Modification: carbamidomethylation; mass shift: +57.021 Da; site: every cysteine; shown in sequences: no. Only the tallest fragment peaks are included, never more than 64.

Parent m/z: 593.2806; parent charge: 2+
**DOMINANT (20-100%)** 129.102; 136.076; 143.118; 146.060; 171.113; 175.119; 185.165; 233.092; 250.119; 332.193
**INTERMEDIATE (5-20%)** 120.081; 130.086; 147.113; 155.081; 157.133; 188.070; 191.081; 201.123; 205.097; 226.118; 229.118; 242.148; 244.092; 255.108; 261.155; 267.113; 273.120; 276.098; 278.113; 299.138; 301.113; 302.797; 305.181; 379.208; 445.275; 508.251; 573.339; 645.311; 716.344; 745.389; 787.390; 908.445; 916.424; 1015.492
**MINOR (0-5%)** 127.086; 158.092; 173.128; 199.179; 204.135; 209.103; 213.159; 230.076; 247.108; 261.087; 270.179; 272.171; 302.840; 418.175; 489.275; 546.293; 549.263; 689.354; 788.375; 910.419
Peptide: NYYGDGAIANK - very strong, 99%
PTMs: none
Theoretical neutral mass: 1184.5462 Da
Precursor error: +0.4 ppm
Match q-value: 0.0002
Stretches of unproven order: N1-Y2, G4-D5, G6-A7
Annotation: 147.113 = y1, 261.155 = y2, 332.193 = y3, 445.275 = y4, 573.339 = y6, 745.389 = y8, 908.445 = y9, 278.113 = b2, 129.102 = y1-H2O, 130.086 = y1-NH3, 261.087 = b2-NH3, 250.119 = a2, 230.076 = internal GDG, 242.148 = internal GAI, 244.092 = internal DGA, 301.113 = internal GDGA, 136.076 = Imm-Y

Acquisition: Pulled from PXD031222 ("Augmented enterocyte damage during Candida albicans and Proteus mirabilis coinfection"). The study's record names Candida albicans and Proteus mirabilis HI4320. Recorded for this sample: strain: HI4320; medium: KBM cell culture medium; treatment: none (unconditioned medium); time: 5 h. Proteins were subjected to digestion with trypsin. Recorded on Q Exactive HF.